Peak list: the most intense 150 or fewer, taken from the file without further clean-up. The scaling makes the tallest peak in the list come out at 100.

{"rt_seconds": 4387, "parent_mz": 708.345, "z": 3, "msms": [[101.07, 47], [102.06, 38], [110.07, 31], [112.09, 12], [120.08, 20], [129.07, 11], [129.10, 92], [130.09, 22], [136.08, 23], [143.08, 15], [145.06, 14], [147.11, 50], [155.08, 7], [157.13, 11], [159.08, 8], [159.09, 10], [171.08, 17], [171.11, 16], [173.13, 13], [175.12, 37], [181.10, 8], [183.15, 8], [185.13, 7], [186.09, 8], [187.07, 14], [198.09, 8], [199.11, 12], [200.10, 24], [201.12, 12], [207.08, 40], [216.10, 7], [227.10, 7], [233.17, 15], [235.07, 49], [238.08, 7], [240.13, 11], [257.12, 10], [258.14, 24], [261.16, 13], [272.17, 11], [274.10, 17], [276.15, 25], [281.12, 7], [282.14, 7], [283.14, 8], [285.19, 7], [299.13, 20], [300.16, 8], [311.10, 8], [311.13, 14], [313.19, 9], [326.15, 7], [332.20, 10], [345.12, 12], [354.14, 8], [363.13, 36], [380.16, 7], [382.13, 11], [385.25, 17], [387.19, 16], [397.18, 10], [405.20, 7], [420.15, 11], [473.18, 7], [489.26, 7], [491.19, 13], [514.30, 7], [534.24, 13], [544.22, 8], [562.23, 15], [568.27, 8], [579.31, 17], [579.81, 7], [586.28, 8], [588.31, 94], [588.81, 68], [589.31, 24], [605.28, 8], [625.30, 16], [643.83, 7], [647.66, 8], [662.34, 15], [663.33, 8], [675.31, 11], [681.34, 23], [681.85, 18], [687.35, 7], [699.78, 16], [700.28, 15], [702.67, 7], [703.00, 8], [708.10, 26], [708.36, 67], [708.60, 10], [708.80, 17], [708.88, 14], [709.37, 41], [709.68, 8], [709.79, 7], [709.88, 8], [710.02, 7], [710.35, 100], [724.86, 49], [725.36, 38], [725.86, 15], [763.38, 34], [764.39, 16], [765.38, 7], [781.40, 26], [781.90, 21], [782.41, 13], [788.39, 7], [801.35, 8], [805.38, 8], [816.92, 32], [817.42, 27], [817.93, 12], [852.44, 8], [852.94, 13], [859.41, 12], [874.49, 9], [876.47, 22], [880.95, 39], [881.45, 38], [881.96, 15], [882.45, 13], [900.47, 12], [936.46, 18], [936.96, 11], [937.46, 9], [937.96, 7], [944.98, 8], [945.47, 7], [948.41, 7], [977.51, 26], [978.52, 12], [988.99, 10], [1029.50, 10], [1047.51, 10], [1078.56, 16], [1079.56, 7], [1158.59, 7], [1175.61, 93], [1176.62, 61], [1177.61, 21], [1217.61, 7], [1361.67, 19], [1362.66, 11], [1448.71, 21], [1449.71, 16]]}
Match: M(+15.99)SQGAALSGEPTTLTKEEEK - very strong, 99%
Chemical formula: C87H147N23O36S
Theoretical neutral mass: 2122.0100 Da
Share of listed intensity explained: 68%
Cleavages seen: 17 of 19
From protein: Protein O-GlcNAcase (OGA, O60502)
Protein positions: 438-457
Protein's organism: Homo sapiens
Neutral mass: 2122.013 Da
Peak annotations: 588.31 y10 2+; 1175.61 y10; 129.10 y1-H2O; 588.81 y10 2+ M+1; 1176.62 y10 M+1; 147.11 y1; 235.07 b2; 724.86 y13 2+; 101.07 imm(Q); 207.08 a2; 880.95 y17 2+; 102.06 imm(E); 881.45 y17 2+ M+1; 725.36 y13 2+ M+1; 363.13 b3; 763.38 y6; 816.92 y15 2+; 817.42 y15 2+ M+1; 781.40 y14 2+; 977.51 y8; 276.15 y2; 258.14 y2-H2O; 589.31 y10 2+ M+2; 200.10 internal-GAA; 681.34 y12 2+; 130.09 y1-NH3; 876.47 y7; 781.90 y14 2+ M+1; 1448.71 y13; 1177.61 y10 M+2; 299.13 b3-CH4SO; 1361.67 y12; 936.46 y18-NH3 2+; 171.08 b2-CH4SO; 579.31 y10-H2O 2+; 274.10 internal-SGE; 1078.56 y9; 171.11 internal-PT-CO; 1449.71 y13 M+1; 387.19 y3-H2O; 662.34 y5; 143.08 internal-AA; 562.23 b6; 725.86 y13 2+ M+2; 881.96 y17 2+ M+2; 187.07 internal-GE; 145.06 internal-SG; 782.41 y14 2+ M+2; 882.45 y17 2+ M+3; 534.24 y4; 852.94 y16 2+ M+1; 173.13 internal-LS-CO; 491.19 b5; 201.12 internal-LS; 199.11 internal-PT; 978.52 y8 M+1; 345.12 b3-H2O; 420.15 b4; 157.13 internal-AL-CO; 936.96 y18-NH3 2+ M+1; 675.31 b7; 129.07 internal-GA; 257.12 internal-QGA; 313.19 internal-GAAL; 937.46 y18-NH3 2+ M+2; 159.08 internal-GE-CO; 198.09 internal-SQ-H2O; 944.98 y18 2+; 300.16 internal-PTT; 852.44 y16 2+; 181.10 internal-PT-H2O; 703.00 prec-NH3 3+ M+1; 801.35 b9-H2O; 186.09 internal-QG; 544.22 b6-H2O; 948.41 b10; 643.83 y11-H2O 2+; 473.18 b5-H2O; 579.81 y10-H2O 2+ M+1; 185.13 internal-AL; 282.14 internal-PTT-H2O; 489.26 y8 2+; 702.67 prec-NH3 3+; 405.20 y3; 216.10 internal-SQ; 937.96 y18-NH3 2+ M+3; 1158.59 y10-NH3; 227.10 internal-EP

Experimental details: The sample was sourced from Homo sapiens. Recorded for this sample: strain: primary erythroid progenitor (CFU-E) cells; material: whole cell lysate; clinical group: healthy donor; treatment: unstimulated, growth factor deprived; method: label-free LC-MS/MS, Q Exactive. The peptide ions were fragmented by HCD.